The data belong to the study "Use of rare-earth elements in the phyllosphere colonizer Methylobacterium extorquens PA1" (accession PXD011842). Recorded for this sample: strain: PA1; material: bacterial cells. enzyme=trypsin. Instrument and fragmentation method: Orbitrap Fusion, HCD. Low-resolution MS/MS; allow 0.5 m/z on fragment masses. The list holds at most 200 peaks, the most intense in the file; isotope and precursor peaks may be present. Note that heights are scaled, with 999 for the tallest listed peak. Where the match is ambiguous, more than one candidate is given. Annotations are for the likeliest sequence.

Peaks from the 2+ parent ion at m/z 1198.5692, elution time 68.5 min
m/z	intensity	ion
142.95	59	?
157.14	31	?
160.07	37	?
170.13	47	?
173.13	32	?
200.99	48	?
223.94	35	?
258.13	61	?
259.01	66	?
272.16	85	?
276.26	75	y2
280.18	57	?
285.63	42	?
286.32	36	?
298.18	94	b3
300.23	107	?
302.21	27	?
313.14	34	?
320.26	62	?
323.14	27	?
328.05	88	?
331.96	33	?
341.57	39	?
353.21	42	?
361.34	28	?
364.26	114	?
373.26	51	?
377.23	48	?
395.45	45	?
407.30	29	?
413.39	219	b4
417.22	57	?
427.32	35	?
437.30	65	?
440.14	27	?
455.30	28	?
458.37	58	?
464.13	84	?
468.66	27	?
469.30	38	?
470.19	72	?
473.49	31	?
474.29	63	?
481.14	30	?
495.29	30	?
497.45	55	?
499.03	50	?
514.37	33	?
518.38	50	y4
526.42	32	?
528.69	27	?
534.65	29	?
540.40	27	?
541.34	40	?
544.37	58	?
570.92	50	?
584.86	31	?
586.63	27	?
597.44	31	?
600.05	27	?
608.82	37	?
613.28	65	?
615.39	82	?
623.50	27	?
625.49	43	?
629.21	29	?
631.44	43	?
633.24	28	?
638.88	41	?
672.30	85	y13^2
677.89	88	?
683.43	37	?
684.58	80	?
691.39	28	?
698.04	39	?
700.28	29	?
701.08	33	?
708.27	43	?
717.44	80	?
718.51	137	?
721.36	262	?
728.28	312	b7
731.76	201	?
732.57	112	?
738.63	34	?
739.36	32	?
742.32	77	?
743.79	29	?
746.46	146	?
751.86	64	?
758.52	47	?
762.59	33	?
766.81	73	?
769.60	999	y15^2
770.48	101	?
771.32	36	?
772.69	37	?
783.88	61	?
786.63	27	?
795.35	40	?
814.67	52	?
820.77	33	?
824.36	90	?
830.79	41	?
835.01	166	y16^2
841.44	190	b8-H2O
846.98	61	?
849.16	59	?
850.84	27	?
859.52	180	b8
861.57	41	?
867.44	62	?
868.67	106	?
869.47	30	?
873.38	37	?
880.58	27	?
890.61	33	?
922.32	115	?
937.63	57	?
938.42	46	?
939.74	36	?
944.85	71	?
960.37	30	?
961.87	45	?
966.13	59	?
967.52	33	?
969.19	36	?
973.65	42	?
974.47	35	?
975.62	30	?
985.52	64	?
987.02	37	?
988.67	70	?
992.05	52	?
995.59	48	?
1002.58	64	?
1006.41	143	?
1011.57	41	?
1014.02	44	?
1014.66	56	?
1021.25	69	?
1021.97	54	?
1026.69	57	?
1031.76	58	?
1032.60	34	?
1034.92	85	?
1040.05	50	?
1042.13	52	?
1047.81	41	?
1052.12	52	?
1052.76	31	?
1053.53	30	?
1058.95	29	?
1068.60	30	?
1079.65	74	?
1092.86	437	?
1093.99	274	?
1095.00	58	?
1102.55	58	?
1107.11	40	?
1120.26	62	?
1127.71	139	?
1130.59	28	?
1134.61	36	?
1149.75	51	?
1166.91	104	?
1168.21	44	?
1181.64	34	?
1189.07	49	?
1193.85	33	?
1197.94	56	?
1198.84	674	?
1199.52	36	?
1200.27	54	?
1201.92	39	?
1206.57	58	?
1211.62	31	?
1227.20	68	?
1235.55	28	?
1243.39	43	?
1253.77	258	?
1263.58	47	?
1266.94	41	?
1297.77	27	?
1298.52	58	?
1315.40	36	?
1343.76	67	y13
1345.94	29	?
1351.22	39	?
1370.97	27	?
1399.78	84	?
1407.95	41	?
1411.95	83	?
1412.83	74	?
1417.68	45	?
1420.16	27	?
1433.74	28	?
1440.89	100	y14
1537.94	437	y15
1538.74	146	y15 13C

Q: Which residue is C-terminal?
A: Arginine (R)

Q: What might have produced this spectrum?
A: AILDGEEMPPPGSAAPSEEELTR
Match confidence: 99%
Also possible: none in contention

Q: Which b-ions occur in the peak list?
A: b3, b4, b7 and b8.

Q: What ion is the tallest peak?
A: m/z 769.60 is y15^2: the last 15 residues (PPPGSAAPSEEELTR), charge 2+.

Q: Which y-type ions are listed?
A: y2, y4, y13, y14, y15 and y16.

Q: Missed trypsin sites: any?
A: Zero.